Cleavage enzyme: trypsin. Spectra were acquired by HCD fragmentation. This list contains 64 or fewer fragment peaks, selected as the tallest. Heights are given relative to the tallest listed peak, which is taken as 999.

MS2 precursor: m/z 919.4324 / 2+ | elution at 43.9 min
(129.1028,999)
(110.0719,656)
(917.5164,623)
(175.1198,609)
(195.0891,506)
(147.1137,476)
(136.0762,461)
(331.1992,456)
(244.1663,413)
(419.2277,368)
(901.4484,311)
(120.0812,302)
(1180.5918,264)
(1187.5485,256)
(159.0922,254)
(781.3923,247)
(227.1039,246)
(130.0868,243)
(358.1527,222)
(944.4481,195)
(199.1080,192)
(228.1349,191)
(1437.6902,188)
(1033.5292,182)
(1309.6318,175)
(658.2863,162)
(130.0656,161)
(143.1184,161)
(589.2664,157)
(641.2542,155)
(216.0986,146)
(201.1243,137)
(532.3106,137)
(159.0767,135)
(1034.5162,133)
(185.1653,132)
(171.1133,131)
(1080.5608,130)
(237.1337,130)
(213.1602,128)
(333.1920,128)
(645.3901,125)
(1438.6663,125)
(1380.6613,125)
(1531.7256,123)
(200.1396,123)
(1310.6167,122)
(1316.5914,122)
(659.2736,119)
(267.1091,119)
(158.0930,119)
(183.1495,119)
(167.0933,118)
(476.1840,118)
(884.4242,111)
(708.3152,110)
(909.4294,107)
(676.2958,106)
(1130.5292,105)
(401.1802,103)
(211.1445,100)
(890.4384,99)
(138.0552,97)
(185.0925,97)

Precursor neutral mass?
Mass (neutral) 1836.850 Da, computed as (m/z − 1.00728) × 2.

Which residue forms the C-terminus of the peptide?
Lysine (K)

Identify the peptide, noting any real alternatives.
1) TGGNAGAEFDGTDLIGNTK (prob. 99%)

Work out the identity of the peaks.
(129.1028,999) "y_1-H2O"
(110.0719,656) "?"
(917.5164,623) "?"
(175.1198,609) "?"
(195.0891,506) "?"
(147.1137,476) "y_1"
(136.0762,461) "?"
(331.1992,456) "?"
(244.1663,413) "?"
(419.2277,368) "y_4"
(901.4484,311) "?"
(120.0812,302) "imm. F"
(1180.5918,264) "y_11"
(1187.5485,256) "?"
(159.0922,254) "?"
(781.3923,247) "?"
(227.1039,246) "?"
(130.0868,243) "y_1-NH3"
(358.1527,222) "?"
(944.4481,195) "?"
(199.1080,192) "?"
(228.1349,191) "?"
(1437.6902,188) "y_14"
(1033.5292,182) "y_10"
(1309.6318,175) "y_12"
(658.2863,162) "b_8"
(130.0656,161) "?"
(143.1184,161) "?"
(589.2664,157) "?"
(641.2542,155) "b_8-NH3"
(216.0986,146) "b_3"
(201.1243,137) "?"
(532.3106,137) "y_5"
(159.0767,135) "b_2"
(1034.5162,133) "?"
(185.1653,132) "?"
(171.1133,131) "?"
(1080.5608,130) "?"
(237.1337,130) "?"
(213.1602,128) "?"
(333.1920,128) "?"
(645.3901,125) "y_6"
(1438.6663,125) "?"
(1380.6613,125) "y_13"
(1531.7256,123) "?"
(200.1396,123) "?"
(1310.6167,122) "?"
(1316.5914,122) "?"
(659.2736,119) "?"
(267.1091,119) "?"
(158.0930,119) "?"
(183.1495,119) "?"
(167.0933,118) "?"
(476.1840,118) "?"
(884.4242,111) "?"
(708.3152,110) "?"
(909.4294,107) "?"
(676.2958,106) "?"
(1130.5292,105) "?"
(401.1802,103) "b_5"
(211.1445,100) "?"
(890.4384,99) "?"
(138.0552,97) "?"
(185.0925,97) "?"